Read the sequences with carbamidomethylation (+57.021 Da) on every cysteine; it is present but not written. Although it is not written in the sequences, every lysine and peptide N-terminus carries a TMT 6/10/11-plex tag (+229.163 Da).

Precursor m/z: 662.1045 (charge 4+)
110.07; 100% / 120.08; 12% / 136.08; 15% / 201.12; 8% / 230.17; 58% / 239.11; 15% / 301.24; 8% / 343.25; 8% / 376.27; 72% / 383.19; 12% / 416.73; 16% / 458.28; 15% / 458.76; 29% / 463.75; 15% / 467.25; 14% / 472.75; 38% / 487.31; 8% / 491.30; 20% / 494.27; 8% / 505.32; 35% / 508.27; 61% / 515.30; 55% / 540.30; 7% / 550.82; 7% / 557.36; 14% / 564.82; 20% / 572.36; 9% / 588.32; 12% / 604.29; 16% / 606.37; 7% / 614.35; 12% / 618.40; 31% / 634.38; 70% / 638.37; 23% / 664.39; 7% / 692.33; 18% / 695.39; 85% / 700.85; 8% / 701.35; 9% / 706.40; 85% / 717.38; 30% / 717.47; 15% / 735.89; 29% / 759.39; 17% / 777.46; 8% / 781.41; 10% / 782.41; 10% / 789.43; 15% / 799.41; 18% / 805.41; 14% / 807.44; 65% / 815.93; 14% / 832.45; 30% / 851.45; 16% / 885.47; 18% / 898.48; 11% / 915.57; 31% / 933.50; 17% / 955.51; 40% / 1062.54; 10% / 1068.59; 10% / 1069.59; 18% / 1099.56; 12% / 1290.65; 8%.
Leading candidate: LTFDTHALVQDLETHGFDK
Confidence in the match: almost certain
Mods: only the fixed ones
Elemental formula: C114[13C]8H187N27[15N]2O36
Calculated monoisotopic mass: 2644.3903 Da
Precursor error: -0.5 ppm
Matched intensity: 60%
Backbone bonds with an ion: 16 of 18
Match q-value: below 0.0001
Protein's organism: Felis catus
Observed mass: 2644.389 Da
Stretches of unproven order: T2-D4
Fragment matches: {"110.07": "Imm-H", "120.08": "Imm-F", "230.17": "whole tag", "239.11": "internal-TH", "343.25": "b1", "376.27": "y1", "416.73": "y5++", "463.75": "b6-H2O++", "467.25": "y6++", "472.75": "b6++", "491.30": "y2", "508.27": "b7++", "564.82": "b8++", "588.32": "y8++", "614.35": "b9++", "638.37": "y3", "695.39": "y4", "700.85": "y10-H2O++", "701.35": "y10-NH3++", "706.40": "b4", "735.89": "b11++", "759.39": "y11++", "789.43": "b5-H2O", "807.44": "b5", "815.93": "y12++", "832.45": "y5", "851.45": "y13++", "898.48": "b14-H2O++", "933.50": "y6", "1062.54": "y7", "1290.65": "y9"}

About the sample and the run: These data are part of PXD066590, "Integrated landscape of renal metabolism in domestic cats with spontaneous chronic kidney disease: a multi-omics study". The biological material was derived from Felis catus. Sample conditions: material: kidney cortex. Digest: trypsin. Note that the instrument was Orbitrap Fusion Lumos.